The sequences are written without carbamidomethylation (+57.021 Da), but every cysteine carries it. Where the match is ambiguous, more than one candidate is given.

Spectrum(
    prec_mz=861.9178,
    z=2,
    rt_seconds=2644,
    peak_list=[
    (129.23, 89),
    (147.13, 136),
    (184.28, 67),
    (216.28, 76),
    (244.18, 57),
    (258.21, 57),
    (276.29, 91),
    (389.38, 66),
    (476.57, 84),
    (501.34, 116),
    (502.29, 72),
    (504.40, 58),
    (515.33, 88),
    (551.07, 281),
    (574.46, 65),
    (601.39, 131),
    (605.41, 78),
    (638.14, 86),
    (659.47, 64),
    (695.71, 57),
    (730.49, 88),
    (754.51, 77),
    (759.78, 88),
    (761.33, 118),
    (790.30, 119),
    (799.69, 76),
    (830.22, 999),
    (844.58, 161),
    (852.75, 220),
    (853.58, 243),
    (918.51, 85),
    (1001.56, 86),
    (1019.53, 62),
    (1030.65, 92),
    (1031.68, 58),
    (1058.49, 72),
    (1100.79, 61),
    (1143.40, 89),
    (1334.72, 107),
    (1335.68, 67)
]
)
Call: (+42.01)-RNDTM(+15.99)ELTVTDIEK
How sure: more likely than not
Matched peaks:
- 129.23: y1-H2O+
- 147.13: y1+
- 258.21: y2-H2O+
- 276.29: y2+
- 389.38: y3+
- 501.34: a4+
- 504.40: y4+
- 515.33: y9-H2O++
- 601.39: b10-H2O++
- 605.41: y5+
- 659.47: b5-NH3+
- 852.75: prec-H2O++
- 918.51: b7+ or y8+
- 1001.56: b8-H2O+
- 1019.53: b8+
- 1030.65: y9-NH3+
- 1031.68: y9-NH3+ isotope
- 1334.72: b11+
- 1335.68: b11+ isotope

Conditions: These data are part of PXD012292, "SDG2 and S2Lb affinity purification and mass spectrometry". The sample was sourced from Arabidopsis thaliana. Sample details: material: seedlings; time: 10 days old. Proteolytic enzyme: trypsin. Acquisition instrument: Orbitrap Fusion. The fragment scans are low resolution (about ±0.5 m/z).